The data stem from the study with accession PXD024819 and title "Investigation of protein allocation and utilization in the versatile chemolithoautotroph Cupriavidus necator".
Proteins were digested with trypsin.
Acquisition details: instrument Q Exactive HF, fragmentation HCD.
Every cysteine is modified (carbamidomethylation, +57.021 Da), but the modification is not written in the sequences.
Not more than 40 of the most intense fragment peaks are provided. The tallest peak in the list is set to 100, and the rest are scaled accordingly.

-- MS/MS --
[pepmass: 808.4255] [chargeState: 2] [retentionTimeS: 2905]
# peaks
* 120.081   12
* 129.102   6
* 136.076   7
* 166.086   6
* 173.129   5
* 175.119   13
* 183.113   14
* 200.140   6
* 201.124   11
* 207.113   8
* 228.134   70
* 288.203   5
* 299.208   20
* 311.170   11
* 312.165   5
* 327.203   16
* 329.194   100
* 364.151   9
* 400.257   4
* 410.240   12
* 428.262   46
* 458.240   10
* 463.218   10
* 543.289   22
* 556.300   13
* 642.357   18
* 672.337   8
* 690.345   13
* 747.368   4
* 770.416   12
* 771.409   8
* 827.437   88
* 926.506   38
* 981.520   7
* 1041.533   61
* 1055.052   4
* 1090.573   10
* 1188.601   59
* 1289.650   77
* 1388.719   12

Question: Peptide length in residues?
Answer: Its length is 16 residues.

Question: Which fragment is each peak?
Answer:
175.119,y1 +R
329.194,y3 +PG
428.262,y4 +V
543.289,y5 +D
642.357,y6 +V
770.416,y7 +Q
827.437,y8 +G
926.506,y9 +V
1041.533,y10 +D
1289.650,y12 +TF
1388.719,y13 +V
228.134,b3 +AGV
327.203,b4 +V
690.345,b7 +TFD
1188.601,b12
312.165,y3-NH3
410.240,b5-H2O
672.337,b7-H2O
771.409,b8-H2O
200.140,a3
299.208,a4
173.129,internal VT-CO
183.113,internal VT-H2O
201.124,internal VT
364.151,internal TFD
463.218,internal VTFD
120.081,immonium F

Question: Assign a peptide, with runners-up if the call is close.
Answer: AGVVTFDVGQVDVPGR
Probability correct: 0.99
Also possible: none close

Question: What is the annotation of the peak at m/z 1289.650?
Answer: m/z 1289.650 is due to y12, that is, the last 12 residues (TFDVGQVDVPGR), charge 1+.